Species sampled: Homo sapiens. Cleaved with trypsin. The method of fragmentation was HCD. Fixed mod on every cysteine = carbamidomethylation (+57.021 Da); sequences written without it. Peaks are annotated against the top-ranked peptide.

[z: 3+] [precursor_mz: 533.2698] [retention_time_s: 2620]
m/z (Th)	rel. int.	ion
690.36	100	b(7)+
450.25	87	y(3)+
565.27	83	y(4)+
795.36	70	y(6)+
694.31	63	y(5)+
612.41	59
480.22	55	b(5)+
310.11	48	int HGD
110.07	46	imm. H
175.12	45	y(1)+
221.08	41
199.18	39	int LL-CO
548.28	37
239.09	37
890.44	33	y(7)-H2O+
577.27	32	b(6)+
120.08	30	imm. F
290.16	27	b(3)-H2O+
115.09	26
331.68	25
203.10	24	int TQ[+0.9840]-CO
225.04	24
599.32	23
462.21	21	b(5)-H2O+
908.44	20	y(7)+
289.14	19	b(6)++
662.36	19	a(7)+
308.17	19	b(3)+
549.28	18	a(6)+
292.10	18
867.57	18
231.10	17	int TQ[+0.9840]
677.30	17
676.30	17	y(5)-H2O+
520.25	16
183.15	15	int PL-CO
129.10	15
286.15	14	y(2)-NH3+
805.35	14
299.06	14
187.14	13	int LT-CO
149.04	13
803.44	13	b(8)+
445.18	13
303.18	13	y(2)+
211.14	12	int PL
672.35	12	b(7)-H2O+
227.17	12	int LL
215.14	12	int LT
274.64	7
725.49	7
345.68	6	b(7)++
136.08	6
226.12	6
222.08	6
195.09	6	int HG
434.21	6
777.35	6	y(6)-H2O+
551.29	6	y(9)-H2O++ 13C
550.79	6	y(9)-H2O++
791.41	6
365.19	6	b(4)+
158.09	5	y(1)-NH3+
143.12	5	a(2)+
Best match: GLHGDPLLTQ[+0.9840]DFQR 99%
Modified residues: deamidation on Q10
Elemental formula: C70H108N20O23
Calculated monoisotopic mass: 1596.7896 Da
Share of listed intensity explained: 71%
From protein: DDB1- and CUL4-associated factor 5 (DCAF5, Q96JK2)
Protein positions: 22-35
Residues the ladder does not order: G1-H3